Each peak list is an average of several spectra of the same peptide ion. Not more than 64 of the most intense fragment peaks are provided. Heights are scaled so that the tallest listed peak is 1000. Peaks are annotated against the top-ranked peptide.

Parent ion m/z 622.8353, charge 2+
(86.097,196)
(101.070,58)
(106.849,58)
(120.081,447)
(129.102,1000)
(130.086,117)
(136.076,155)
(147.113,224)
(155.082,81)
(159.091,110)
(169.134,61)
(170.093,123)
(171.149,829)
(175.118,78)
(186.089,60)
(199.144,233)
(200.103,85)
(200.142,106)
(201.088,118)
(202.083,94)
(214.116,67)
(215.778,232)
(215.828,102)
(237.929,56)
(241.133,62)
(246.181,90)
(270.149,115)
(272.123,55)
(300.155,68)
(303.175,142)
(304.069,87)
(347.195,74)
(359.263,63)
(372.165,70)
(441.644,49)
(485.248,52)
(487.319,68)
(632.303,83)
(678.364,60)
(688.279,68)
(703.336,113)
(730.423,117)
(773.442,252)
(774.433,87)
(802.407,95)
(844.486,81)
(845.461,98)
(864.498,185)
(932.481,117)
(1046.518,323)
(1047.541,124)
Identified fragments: 147.11 = y1 +K; 246.18 = y2 +V; 359.26 = y3 +I; 487.32 = y4 +Q; 730.42 = y6 +GW; 845.46 = y7 +D; 932.48 = y8 +S; 1046.52 = y9 +N; 199.14 = b2 +VV; 129.10 = y1-H2O; 130.09 = y1-NH3; 171.15 = a2; 372.17 = internal-GWQ; 485.25 = internal-GWQI; 86.10 = Imm-L/I; 101.07 = Imm-Q; 159.09 = Imm-W
Ranked matches: {"VVNSDGWQIVK": "near certain, 99%"}
Modifications: none | Molecular formula: C56H89N15O17 | Explained intensity: 50% | Bond coverage: 8 of 10 | Protein: Antigen 43 (flu, P39180) | Position in protein: 269-279 | Order not shown by the fragments: G6-W7

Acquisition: The material is from Escherichia coli. Fragmentation by HCD.